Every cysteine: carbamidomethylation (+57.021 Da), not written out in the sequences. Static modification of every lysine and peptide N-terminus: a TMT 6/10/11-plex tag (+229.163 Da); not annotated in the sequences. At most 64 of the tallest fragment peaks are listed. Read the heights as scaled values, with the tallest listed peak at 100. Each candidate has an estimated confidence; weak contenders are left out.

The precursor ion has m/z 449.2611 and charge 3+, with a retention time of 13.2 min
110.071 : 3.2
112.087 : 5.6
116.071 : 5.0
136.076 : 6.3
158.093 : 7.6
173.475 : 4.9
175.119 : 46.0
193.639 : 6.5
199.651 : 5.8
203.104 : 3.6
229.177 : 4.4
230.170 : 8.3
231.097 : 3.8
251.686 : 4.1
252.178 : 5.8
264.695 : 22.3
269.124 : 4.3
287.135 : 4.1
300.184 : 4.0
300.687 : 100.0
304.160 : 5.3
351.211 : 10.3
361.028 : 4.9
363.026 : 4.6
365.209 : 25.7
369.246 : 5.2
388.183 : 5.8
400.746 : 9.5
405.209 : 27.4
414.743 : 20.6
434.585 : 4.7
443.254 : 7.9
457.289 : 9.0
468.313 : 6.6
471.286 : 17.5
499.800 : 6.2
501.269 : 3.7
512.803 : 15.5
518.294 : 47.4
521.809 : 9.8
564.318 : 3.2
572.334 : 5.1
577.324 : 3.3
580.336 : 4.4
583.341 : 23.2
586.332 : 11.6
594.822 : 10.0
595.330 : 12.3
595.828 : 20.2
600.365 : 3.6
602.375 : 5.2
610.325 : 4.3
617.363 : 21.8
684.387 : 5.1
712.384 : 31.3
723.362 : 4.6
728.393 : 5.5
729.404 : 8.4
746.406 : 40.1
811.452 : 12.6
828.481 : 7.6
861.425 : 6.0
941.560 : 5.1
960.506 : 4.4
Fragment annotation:
175.12 → y1
304.16 → y2
405.21 → y3
518.29 → y4
617.36 → y5
746.41 → y6
861.43 → y7
960.51 → y8
193.64 → b1²⁺
600.37 → b3
300.69 → b3²⁺
729.40 → b4
365.21 → b4²⁺
828.48 → b5
414.74 → b5²⁺
941.56 → b6
471.29 → b6²⁺
521.81 → b7²⁺
586.33 → b8²⁺
158.09 → y1-NH3
287.14 → y2-NH3
388.18 → y3-NH3
501.27 → y4-NH3
728.39 → y6-H2O
468.31 → b2-NH3
583.34 → b3-NH3
712.38 → b4-NH3
811.45 → b5-NH3
512.80 → b7-H2O²⁺
577.32 → b8-H2O²⁺
443.25 → precursor-H2O³⁺
203.10 → int. TE-CO
231.10 → int. TE
112.09 → Imm-R-NH3
230.17 → intact tag
Possible identities:
* RVDEVLTER	0.99
Modified residues: only the fixed ones
Formula: C54[13C]4H101N16[15N]O19
Explained intensity: 74%
Protein match: Intraflagellar transport protein 74 (IFT74, Q6RCE1)
Residues: 228-236
Precursor neutral mass: 1344.761 Da
Order not fixed by the main ion series: none

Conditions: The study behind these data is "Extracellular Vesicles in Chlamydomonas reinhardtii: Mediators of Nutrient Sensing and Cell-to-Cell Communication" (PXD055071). The sample is from Chlamydomonas reinhardtii. The sample: material: extracellular vesicles from culture medium. Digestion of the proteins employed trypsin. The spectra come from Orbitrap Fusion, and fragmentation was by HCD.